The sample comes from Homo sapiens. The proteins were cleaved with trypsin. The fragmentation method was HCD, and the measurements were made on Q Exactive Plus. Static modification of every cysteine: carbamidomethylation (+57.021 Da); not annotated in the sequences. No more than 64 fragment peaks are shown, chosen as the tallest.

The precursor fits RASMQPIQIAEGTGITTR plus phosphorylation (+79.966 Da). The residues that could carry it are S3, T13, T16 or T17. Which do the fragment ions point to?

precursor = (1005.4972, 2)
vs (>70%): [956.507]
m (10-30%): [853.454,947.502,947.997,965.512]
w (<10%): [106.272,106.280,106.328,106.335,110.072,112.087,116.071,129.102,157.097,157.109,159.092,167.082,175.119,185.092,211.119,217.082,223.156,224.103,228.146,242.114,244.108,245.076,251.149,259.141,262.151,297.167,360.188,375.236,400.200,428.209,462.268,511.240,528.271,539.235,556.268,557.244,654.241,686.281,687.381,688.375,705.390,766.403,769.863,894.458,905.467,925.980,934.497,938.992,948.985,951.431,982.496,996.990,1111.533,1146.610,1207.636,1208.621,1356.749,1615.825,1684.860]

RAS(ph)MQPIQIAEGTGITTR, modified at S3. It is S3, and not T13, that fits b5 at 654.241, y7 at 705.390 and y13 at 1356.749. The ions b5 at 654.241, y7 at 705.390 and y13 at 1356.749 fit S3 and not T16. b5 at 654.241, y7 at 705.390 and y13 at 1356.749 will fit S3 but will not fit T17.

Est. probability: 99%
What each peak is: immonium R-NH3 112.09 | y1-H2O 157.11 | y1 175.12 | b2-NH3 211.12 | b2 228.15 | y2-NH3 259.14 | b3-H3PO4 297.17 | y3-NH3 360.19 | b4-H3PO4 428.21 | b5-H3PO4 556.27 | b5 654.24 | y7-H2O 687.38 | y7 705.39 | b7-H3PO4 766.40 | b8-H3PO4 894.46 | y9 905.47 | precursor-H3PO4 2+ 956.51 | precursor-NH3 2+ 996.99 | y11 1146.61 | b11-H3PO4 1207.64 | y13 1356.75 | y16-H3PO4 1684.86